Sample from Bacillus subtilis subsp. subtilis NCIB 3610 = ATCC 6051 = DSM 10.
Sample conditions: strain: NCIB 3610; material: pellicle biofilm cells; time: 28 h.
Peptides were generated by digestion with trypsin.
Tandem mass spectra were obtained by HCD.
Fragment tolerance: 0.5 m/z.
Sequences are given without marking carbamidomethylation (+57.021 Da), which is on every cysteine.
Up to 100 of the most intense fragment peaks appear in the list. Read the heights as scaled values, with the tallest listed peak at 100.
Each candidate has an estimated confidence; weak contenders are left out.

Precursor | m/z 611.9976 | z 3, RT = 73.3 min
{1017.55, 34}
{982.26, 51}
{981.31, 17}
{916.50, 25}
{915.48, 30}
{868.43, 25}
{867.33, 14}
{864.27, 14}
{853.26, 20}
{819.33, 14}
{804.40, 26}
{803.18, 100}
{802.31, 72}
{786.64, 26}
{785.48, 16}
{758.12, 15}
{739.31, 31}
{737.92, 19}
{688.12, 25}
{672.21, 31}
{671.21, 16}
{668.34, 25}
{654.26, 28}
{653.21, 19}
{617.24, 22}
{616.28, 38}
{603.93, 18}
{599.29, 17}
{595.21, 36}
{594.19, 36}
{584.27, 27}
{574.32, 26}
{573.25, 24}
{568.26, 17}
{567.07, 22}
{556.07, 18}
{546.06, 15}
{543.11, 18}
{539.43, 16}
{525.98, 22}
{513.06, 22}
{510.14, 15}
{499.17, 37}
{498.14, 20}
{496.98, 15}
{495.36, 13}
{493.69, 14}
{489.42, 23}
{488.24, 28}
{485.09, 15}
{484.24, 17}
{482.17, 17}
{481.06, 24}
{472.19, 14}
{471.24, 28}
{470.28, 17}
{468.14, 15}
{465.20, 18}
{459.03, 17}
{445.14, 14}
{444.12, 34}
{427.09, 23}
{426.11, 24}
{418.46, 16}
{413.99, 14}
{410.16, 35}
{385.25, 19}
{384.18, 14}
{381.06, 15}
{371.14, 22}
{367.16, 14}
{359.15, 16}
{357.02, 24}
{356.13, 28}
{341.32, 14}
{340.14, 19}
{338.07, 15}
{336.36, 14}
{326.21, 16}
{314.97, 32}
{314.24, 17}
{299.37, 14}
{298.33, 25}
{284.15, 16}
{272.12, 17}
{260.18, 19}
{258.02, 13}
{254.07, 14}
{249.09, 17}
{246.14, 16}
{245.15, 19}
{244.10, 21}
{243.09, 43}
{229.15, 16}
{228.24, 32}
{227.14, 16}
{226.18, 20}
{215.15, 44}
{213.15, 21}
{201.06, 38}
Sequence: NIQDTVFTIWQEVLK
Probability correct: 99%
Next best: none close
Elemental formula: C85H132N20O25
Explained intensity: 18%
Bonds covered: 9 of 14
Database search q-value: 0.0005
Organism: Bacillus subtilis
Explained peaks: 802.31 -> y6, 243.09 -> y2-NH3, 616.28 -> y5, 410.16 -> b7 2+, 915.48 -> y7, 488.24 -> y4, 654.26 -> b6-NH3, 471.24 -> b4 or y4-NH3, 356.13 -> b3, 260.18 -> y2, 599.29 -> y5-NH3, 470.28 -> y4-H2O, 359.15 -> y3, 671.21 -> b6